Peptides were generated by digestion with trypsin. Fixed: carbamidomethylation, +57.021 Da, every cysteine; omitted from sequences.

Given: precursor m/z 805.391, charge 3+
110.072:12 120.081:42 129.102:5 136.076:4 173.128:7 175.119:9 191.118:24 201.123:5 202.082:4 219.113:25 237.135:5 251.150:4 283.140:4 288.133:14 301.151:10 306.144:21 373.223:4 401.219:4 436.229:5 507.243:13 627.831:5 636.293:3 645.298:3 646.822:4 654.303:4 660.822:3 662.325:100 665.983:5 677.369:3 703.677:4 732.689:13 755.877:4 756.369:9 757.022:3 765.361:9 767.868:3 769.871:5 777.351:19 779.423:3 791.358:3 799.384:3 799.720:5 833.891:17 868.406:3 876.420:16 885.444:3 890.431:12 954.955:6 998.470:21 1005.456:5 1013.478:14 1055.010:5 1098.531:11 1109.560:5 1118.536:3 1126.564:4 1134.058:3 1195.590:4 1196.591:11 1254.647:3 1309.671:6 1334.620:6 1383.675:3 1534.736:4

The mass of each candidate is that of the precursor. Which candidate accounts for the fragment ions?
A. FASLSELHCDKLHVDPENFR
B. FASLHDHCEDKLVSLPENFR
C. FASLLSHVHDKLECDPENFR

A fits best. Matching b and y ions: 22 for A, 10 for B and 12 for C.

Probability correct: 99%
Matched peaks:
mz,ion
110.072,H immonium
120.081,F immonium
173.128,int(SL-CO)
175.119,y1
191.118,a2
201.123,int(SL)
219.113,b2
237.135,int(HV)
251.150,int(LH)
283.140,y4 2+
288.133,b3-H2O
306.144,b3
401.219,b4-H2O
436.229,y3
507.243,y8 2+
627.831,y10 2+
636.293,b11-NH3 2+
645.298,y5-NH3
662.325,y5
703.677,y17 3+
732.689,y18 3+
756.369,y19 3+
765.361,y12 2+
769.871,b13 2+
777.351,y6
799.384,precursor-H2O 3+
799.720,precursor-NH3 3+
833.891,y13 2+
868.406,b15-NH3 2+
876.420,y7
885.444,b8
890.431,y14 2+
954.955,y15 2+
998.470,y16 2+
1013.478,y8
1055.010,y17 2+
1098.531,y18 2+
1126.564,y9
1254.647,y10
1383.675,b12-H2O